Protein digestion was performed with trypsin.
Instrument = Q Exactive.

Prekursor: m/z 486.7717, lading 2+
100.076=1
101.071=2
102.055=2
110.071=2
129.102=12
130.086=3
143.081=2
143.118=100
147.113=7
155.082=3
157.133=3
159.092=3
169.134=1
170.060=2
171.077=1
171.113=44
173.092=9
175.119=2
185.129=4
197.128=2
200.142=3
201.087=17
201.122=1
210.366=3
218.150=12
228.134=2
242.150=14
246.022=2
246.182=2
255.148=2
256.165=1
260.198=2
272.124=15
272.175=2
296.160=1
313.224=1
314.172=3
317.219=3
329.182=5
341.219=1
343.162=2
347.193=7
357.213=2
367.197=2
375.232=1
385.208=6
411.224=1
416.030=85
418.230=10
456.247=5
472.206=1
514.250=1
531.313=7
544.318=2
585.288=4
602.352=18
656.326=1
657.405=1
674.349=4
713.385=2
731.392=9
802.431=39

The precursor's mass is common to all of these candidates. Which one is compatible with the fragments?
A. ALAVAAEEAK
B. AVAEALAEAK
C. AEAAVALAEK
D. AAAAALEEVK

B: AVAEALAEAK.

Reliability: 99%
Labelled peaks: {"147.11": "y1 +K", "218.15": "y2 +A", "347.19": "y3 +E", "418.23": "y4 +A", "531.31": "y5 +L", "602.35": "y6 +A", "731.39": "y7 +E", "802.43": "y8 +A", "171.11": "b2 +AV", "242.15": "b3 +A", "129.10": "y1-H2O", "130.09": "y1-NH3", "201.12": "y2-NH3", "329.18": "y3-H2O", "713.39": "y7-H2O", "143.12": "a2", "157.13": "internal-AL-CO", "173.09": "internal-AE-CO", "185.13": "internal-AL", "201.09": "internal-AE", "256.17": "internal-ALA", "272.12": "internal-AEA", "296.16": "internal-EAL-H2O", "314.17": "internal-EAL", "385.21": "internal-AEAL", "102.06": "imm E"}